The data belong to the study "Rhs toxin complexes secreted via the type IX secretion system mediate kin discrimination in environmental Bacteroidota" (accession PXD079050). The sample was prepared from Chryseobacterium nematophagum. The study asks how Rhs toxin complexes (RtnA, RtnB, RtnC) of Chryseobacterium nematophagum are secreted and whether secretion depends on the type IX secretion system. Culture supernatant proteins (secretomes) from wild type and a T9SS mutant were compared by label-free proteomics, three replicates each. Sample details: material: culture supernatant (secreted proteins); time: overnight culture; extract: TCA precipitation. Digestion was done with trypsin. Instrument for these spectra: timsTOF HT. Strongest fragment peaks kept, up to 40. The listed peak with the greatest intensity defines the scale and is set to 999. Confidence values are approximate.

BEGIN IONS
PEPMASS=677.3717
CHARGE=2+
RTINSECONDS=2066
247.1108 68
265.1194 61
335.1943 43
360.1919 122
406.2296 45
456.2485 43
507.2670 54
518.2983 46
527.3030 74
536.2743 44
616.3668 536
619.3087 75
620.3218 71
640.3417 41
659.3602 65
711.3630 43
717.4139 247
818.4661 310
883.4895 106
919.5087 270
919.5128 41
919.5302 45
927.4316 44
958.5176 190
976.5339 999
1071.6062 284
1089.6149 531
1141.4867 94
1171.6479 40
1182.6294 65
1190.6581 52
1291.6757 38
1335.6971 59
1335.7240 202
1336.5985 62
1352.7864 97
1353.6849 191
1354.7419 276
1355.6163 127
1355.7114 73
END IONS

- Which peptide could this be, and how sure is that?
  1) YTLGTTTPLASTK (prob. 99%)

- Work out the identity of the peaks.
  247.11: b2-H2O, 265.12: b2, 335.19: y3, 360.19: b3-H2O, 406.23: y4, 536.27: b5, 616.37: y6, 619.31: b6-H2O, 717.41: y7, 818.47: y8, 919.51: y9, 958.52: y10-H2O, 976.53: y10, 1071.61: y11-H2O, 1089.61: y11, 1190.66: y12

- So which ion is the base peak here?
  The ion at m/z 976.5339 is y10, corresponding to the last 10 residues (GTTTPLASTK), charge 1+.

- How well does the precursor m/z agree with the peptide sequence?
  The m/z calculates to 677.3666, so the error is +7.5 ppm.